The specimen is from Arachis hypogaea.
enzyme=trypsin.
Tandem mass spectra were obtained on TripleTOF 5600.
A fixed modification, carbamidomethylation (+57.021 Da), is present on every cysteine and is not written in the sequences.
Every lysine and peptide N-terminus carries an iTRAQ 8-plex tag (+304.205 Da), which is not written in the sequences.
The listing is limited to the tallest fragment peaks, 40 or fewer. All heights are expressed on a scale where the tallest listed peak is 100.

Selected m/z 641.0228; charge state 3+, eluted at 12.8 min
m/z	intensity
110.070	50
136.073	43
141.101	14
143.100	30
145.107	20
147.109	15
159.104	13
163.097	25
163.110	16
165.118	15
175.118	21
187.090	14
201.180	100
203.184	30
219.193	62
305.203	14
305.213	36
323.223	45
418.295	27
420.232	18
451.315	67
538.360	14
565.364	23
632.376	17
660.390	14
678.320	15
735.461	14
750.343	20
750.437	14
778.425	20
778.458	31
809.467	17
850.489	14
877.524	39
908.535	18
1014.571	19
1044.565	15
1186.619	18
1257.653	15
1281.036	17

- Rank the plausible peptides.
  LMTQVHGDAVNK [90%]

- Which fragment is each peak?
  451.315 y1, 565.364 y2, 735.461 y4, 850.489 y5, 1044.565 y7, 418.295 b1, 778.458 b4, 877.524 b5, 1014.571 b6, 1186.619 b8, 1257.653 b9, 632.376 b3-H2O, 110.070 imm H, 305.213 tag ion

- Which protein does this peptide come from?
  Protein MITOFERRINLIKE 1 (Ahy_A05g021873, A0A445CYS8), residues 298 to 309; number of other genes with the same peptide: 2.

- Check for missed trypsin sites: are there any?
  None were missed.

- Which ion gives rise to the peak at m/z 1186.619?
  m/z 1186.619: b8, the first 8 residues (LMTQVHGD), charge 1+.

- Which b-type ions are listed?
  b1, b4, b5, b6, b8 and b9.